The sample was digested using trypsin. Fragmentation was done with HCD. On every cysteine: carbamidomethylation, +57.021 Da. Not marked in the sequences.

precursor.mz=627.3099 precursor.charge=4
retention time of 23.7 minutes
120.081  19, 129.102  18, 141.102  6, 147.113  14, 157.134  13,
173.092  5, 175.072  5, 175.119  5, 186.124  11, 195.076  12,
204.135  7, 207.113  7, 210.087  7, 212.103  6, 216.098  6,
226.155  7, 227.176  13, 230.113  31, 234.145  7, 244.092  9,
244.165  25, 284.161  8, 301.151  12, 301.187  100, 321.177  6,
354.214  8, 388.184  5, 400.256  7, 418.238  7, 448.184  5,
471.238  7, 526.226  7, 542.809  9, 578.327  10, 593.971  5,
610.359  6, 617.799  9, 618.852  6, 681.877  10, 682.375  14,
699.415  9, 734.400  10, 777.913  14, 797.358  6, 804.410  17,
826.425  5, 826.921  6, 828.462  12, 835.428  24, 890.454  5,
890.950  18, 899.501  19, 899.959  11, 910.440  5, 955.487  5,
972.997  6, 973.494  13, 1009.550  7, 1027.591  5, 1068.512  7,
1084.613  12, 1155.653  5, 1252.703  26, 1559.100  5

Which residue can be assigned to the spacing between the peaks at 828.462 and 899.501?
The gap comes to 71.039. The residue that fits is alanine (A), residue mass 71.037.

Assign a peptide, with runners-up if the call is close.
TQASSSFQDSSQPAGKAEGIREPK - 99%

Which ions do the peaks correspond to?
230.113 is b2; 1252.703 is y12; 244.165 is y2; 835.428 is y16^2; 120.081 is imm F; 899.501 is y8; 129.102 is y1-H2O; 890.950 is y17-NH3^2; 682.375 is y13-H2O^2 iso1; 777.913 is y15^2; 147.113 is y1; 301.151 is b3; 1084.613 is y10; 828.462 is y7; 186.124 is internal GK; 681.877 is y13-H2O^2; 734.400 is y14^2; 578.327 is y11^2; 244.092 is internal QD; 699.415 is y6; 542.809 is y10^2; 354.214 is internal PAGK; 226.155 is y2-H2O; 418.238 is y12^3; 826.921 is y16-NH3^2; 216.098 is internal SQ; 972.997 is y18^2; 212.103 is b2-H2O; 175.072 is internal SS; 890.454 is y17-H2O^2; 1027.591 is y9; 388.184 is b4; 1155.653 is y11; 826.425 is y16-H2O^2

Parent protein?
28S rRNA (cytosine(4447)-C(5))-methyltransferase (NOP2, P46087), residues 670 to 693.

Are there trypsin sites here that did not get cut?
The enzyme failed to cut after K16 and R21, giving a count of 2.

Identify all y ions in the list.
y1, y2, y6, y7, y8, y9, y10, y11, y12, y14, y15, y16 and y18.